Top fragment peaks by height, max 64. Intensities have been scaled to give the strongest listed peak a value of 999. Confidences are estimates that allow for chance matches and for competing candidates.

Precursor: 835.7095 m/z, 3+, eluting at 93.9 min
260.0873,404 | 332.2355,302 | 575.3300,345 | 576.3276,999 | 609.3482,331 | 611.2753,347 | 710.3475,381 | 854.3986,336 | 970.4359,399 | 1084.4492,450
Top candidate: SGDYVQVHYTGTLDDGSVFDSSR
Match confidence: 0.60
Peak annotations:
260.0873,404 b3+ | 332.2355,302 n/a | 575.3300,345 n/a | 576.3276,999 n/a | 609.3482,331 n/a | 611.2753,347 y5+ | 710.3475,381 y6+ | 854.3986,336 y8+ | 970.4359,399 n/a | 1084.4492,450 y10+

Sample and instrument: Source organism: Chlamydomonas reinhardtii. Soluble secretome of mating Chlamydomonas reinhardtii gametes (plus and minus mixed) was analysed to find proteases and cleaved extracellular matrix proteins such as pherophorins. Proteins were fractionated by SDS-PAGE gel slices and identified by LC-MS/MS. Runs are replicate secretome preparations without a comparison between conditions. The peptides result from digestion with trypsin. Source instrument: Orbitrap Fusion.